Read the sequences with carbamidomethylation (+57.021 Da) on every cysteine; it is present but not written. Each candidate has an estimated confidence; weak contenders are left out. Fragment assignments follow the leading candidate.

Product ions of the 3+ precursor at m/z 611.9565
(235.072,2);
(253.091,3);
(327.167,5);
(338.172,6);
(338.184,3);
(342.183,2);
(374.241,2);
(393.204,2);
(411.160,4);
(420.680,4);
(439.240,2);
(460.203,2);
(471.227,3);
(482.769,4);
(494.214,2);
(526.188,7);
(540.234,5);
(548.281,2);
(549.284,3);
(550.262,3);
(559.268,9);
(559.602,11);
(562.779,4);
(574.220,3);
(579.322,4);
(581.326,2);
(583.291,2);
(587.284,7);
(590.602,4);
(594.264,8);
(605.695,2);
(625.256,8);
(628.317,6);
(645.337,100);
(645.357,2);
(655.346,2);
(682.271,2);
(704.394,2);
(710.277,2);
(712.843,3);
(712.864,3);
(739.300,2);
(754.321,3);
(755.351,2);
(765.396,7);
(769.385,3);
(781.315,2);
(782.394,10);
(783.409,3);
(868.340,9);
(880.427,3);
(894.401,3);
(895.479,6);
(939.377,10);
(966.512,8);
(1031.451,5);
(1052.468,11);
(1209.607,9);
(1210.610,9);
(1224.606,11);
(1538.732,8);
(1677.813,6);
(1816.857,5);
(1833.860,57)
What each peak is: 548.281: y4 | 645.337: y5 | 782.394: y6 | 895.479: y7 | 966.512: y8 | 1209.607: y11 | 1538.732: y14 | 559.268: y15(3+) | 411.160: b4 | 526.188: b5 | 625.256: b6 | 682.271: b7 | 739.300: b8 | 868.340: b9 | 939.377: b10 | 1052.468: b11 | 628.317: y5-NH3 | 439.240: y7-H2O(2+) | 1833.860: prec | 253.091: HD internal | 342.183: PML internal | 471.227: PMLE internal | 559.602: y15(3+)+i | 1210.610: y11+i
Candidates, best first:
* ASHDDVGGEALHPMLER | 99%
Elemental formula: C76H120N24O27S | Theoretical neutral mass: 1832.8475 Da | Precursor mass error: +0.1 ppm | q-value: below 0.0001 | Protein match: MarR-family transcriptional regulator (CCNA_03210, A0A0H3CE90) | Residues: 170-186 | Species: Caulobacter vibrioides | Measured neutral mass: 1832.848 Da | Order not shown by the fragments: A1-S2, M14-R17

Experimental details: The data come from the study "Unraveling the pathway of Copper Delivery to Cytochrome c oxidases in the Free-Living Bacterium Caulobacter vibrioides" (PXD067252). Species: Caulobacter vibrioides NA1000. Proteolysis was carried out with trypsin. The instrument in this experiment was timsTOF Pro.